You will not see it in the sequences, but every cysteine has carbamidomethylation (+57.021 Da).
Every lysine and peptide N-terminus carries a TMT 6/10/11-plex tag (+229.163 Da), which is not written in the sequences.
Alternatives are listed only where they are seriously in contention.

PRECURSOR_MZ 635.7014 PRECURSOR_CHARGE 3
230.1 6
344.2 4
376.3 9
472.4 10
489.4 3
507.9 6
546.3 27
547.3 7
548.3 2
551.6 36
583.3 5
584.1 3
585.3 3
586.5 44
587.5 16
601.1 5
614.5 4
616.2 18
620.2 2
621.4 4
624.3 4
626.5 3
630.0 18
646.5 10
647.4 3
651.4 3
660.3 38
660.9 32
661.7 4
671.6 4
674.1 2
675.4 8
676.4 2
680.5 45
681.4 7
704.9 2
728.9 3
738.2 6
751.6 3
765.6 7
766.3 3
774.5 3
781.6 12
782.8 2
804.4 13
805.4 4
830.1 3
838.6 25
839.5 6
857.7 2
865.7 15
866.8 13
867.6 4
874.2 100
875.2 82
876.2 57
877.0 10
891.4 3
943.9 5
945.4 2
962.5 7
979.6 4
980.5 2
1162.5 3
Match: NSDEESAKPLK, 0.99
Modifications: only the fixed ones | Formula: C74[13C]12H144N17[15N]3O27 | Explained intensity: 43% | Backbone bonds with an ion: 10 of 10 | Organism: Homo sapiens | Observed mass: 1904.082 Da
Peak identities:
m/z 344.2: b1
m/z 376.3: y1
m/z 472.4: y4 2+ or y2-NH3
m/z 489.4: y2
m/z 507.9: y5 2+
m/z 546.3: b3
m/z 547.3: b3 13C
m/z 551.6: y6 2+
m/z 586.5: y3
m/z 587.5: y3 13C
m/z 616.2: y7 2+
m/z 630.0: prec-H2O 3+
m/z 660.3: b8 2+
m/z 675.4: b4
m/z 676.4: b4 13C
m/z 680.5: y8 2+
m/z 738.2: y9 2+
m/z 765.6: b10 2+
m/z 781.6: y10 2+
m/z 804.4: b5
m/z 805.4: b5 13C
m/z 891.4: b6
m/z 945.4: b7-NH3
m/z 962.5: b7

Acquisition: Species: Homo sapiens. Enzyme: trypsin. Setup: Orbitrap Fusion, CID. MS2 resolution: low (0.5 m/z tolerance).